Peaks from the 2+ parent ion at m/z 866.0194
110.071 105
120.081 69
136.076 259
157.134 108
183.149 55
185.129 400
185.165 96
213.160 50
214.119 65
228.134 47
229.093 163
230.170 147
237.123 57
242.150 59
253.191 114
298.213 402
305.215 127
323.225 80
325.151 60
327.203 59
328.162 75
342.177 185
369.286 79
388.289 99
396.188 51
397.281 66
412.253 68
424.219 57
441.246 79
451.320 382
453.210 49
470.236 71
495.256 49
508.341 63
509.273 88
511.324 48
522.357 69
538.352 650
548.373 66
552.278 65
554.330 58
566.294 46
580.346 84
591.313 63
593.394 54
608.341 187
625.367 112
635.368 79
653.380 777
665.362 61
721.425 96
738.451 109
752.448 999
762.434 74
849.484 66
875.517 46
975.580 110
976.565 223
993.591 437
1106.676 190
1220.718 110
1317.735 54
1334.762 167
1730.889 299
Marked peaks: y1 (451.32) | y2 (538.35) | y3 (653.38) | y4 (752.45) | y6 (993.59) | y7 (1106.68) | y8 (1220.72) | y9 (1334.76) | b2 (185.13) | b3 (298.21) | b4 (397.28) | b5 (511.32) | b6 (625.37) | b7 (738.45) | y3-H2O (635.37) | y6-H2O (975.58) | y6-NH3 (976.57) | y9-NH3 (1317.74) | b6-NH3 (608.34) | b7-NH3 (721.43) | b8-NH3 (849.48) | a2 (157.13) | a4 (369.29) | internal LV-CO (185.17) | internal LV (213.16) | internal VN (214.12) | internal NL (228.13) | internal NN (229.09) | internal LQ (242.15) | internal LVN (327.20) | internal VNN (328.16) | internal NNL (342.18) | internal LVNN (441.25) | internal NNLQ (470.24) | tag ion (305.22)
Assignment: LALVNNLQIVDSK(+304.21)
Confidence in the match: 0.99
Not ruled out: -
Calculated monoisotopic mass: 1730.0263 Da | Precursor mass error: -1.2 ppm | Bond coverage: 10 of 12 | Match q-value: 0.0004 | Protein: RAB11-binding protein RELCH (Relch, A0A8I5ZRA1) | Precursor neutral mass: 1730.024 Da

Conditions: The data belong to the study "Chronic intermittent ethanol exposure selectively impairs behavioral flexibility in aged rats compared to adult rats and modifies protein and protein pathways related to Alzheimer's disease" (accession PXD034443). The origin of the sample is Rattus norvegicus. The sample: material: hippocampus; time: young adult (8 weeks old at start); tmt mix: ethanol gavage and water gavage rats; fraction: 6. The protease used was trypsin. What were the spectra measured on? Q Exactive HF.